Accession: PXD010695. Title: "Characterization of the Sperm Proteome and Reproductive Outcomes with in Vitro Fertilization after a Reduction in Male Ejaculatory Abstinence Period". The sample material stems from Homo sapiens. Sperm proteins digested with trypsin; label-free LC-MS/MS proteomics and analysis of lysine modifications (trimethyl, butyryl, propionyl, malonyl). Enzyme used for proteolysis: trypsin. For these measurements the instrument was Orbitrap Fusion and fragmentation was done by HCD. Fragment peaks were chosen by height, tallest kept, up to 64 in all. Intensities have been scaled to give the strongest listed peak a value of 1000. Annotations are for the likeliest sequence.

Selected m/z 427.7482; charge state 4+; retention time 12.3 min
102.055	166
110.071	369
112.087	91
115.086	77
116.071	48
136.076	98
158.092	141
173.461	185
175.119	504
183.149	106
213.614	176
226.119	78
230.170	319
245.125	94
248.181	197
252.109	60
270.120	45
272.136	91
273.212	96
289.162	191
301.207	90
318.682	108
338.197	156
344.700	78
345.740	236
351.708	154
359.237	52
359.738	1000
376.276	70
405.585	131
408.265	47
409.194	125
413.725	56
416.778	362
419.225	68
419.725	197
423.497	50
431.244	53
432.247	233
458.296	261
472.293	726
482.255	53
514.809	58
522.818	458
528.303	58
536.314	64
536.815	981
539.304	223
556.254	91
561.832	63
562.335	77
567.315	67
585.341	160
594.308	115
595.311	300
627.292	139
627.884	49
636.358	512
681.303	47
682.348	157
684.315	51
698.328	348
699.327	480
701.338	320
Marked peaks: y1+ +R (175.119); y2+ +N (289.162); y3++ +H (213.614); y4+ +I (539.304); y5+ +P (636.358); y5++ (318.682); b2++ +(+229.16)-MK(+229.16) (359.738); b3++ +P (408.265); b4++ +Q (472.293); b5++ +E (536.815); b6++ +P (585.341); y1-NH3+ (158.092); y2-NH3+ (272.136); y3-NH3+ (409.194); b5-NH3++ (528.303); parent-NH3++++ (423.497); int. PQ (226.119); int. HN (252.109); imm. E (102.055); imm. H (110.071); imm. R-NH3 (112.087); whole tag (230.170)
Top candidate: (+229.16)-MK(+229.16)PQEPIHNR (confidence 99%)
Modifications: a TMT 6/10/11-plex tag on the N-terminus and a TMT 6/10/11-plex tag on K2
Calculated monoisotopic mass: 1706.9656 Da
Mass error: -1.1 ppm
Share of listed intensity explained: 50%
Protein: Phosphatidylinositol-3,5-bisphosphate 3-phosphatase MTMR2 (MTMR2, Q13614)
Species: Homo sapiens
Stretches of unproven order: M1-K2